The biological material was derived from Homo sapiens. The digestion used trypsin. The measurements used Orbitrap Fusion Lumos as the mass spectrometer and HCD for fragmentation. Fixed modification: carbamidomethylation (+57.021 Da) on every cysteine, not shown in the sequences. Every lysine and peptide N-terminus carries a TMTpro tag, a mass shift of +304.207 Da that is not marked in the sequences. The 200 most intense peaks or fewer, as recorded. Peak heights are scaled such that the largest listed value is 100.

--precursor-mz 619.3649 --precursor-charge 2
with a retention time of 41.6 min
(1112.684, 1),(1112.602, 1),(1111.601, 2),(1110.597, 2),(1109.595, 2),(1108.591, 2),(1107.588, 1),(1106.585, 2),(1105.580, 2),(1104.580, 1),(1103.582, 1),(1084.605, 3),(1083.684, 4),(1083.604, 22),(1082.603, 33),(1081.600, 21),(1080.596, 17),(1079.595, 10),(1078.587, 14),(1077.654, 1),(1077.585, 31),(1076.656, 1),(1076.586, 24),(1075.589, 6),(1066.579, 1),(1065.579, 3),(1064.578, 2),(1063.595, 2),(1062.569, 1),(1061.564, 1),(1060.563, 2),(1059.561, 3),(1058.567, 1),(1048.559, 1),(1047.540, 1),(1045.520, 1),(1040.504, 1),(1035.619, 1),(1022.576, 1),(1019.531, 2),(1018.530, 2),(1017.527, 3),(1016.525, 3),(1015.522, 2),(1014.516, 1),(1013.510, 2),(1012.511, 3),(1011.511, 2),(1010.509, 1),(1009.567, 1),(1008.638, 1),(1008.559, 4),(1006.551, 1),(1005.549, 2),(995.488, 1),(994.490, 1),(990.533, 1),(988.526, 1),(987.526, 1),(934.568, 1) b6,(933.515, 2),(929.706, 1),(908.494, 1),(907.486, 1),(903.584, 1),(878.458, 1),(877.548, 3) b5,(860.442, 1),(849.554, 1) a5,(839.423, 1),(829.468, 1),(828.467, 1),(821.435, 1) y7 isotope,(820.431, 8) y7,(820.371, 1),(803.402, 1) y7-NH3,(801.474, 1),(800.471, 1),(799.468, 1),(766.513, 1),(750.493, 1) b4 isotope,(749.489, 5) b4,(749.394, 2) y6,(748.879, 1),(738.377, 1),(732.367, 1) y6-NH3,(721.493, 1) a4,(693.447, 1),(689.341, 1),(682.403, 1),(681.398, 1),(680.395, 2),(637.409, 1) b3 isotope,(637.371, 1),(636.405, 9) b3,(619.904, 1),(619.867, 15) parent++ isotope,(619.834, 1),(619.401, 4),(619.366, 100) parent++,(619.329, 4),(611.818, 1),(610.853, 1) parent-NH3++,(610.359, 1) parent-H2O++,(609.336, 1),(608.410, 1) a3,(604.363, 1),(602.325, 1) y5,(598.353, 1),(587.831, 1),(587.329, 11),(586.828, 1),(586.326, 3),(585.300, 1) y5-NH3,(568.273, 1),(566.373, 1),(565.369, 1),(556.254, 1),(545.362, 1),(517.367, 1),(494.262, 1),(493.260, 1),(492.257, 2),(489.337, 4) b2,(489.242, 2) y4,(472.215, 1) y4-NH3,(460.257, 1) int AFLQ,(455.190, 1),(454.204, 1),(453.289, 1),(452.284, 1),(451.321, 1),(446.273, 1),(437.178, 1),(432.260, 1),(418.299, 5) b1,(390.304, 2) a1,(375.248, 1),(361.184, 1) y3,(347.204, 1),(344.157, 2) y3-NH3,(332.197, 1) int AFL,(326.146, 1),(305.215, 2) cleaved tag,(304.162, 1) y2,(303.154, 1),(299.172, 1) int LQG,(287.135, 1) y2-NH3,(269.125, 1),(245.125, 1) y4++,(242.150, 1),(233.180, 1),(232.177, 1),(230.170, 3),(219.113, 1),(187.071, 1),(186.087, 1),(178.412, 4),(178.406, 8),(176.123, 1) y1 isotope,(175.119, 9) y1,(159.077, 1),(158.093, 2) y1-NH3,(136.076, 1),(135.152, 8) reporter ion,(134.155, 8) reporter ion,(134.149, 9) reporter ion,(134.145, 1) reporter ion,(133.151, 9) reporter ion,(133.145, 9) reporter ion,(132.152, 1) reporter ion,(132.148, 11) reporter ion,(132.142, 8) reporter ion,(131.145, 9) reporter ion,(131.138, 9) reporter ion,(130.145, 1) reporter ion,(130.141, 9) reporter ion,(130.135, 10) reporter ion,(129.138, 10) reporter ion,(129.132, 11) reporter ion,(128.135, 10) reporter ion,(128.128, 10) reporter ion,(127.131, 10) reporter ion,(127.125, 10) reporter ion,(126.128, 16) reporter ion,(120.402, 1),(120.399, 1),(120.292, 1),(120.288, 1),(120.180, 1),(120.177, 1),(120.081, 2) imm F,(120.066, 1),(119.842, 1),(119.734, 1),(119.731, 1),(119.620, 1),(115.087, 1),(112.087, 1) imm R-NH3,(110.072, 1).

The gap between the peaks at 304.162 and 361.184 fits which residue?
Between the peaks lies a gap of 57.022, matching glycine (G), for which the residue mass is 57.021.

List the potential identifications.
IAFLQGER (99%)
Probably mixed in: IADPEHDHTGFLTEYVATR (4+), giving y3 = 347.204 | y4 = 446.273 | b3 = 604.363 | y5 = 609.336 | y6 = 738.377 | y7 = 839.423